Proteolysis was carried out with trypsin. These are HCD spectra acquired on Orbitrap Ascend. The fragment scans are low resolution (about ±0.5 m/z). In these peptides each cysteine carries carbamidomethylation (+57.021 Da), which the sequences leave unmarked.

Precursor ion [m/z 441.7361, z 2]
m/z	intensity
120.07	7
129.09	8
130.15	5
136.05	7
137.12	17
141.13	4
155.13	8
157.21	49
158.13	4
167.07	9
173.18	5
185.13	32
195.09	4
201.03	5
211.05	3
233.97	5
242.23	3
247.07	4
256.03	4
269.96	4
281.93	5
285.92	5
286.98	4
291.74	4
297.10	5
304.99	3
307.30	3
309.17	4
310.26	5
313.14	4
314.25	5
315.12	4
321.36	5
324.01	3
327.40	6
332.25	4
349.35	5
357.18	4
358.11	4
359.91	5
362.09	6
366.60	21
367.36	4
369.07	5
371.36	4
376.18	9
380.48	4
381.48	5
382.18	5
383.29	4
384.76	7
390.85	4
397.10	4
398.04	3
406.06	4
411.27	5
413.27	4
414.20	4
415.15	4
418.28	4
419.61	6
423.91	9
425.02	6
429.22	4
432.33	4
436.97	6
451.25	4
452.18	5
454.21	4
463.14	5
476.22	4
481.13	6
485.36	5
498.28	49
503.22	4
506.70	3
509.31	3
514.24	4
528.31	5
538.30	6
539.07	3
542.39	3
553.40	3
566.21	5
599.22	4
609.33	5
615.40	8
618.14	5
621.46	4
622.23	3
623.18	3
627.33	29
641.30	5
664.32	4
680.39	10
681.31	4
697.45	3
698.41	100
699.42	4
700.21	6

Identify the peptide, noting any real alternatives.
ALAEGQQR[Label:13C(6)15N(4)], confident, 99%

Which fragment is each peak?
313.14 (y2); 498.28 (y4); 627.33 (y5); 698.41 (y6); 609.33 (y5-H2O); 157.21 (a2); 167.07 (b2-H2O or y1-H2O); 185.13 (y1 or b2); 680.39 (b7-H2O or y6-H2O); 699.42 (y6 13C)

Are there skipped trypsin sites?
No missed sites.

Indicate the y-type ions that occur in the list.
y2, y4, y5 and y6.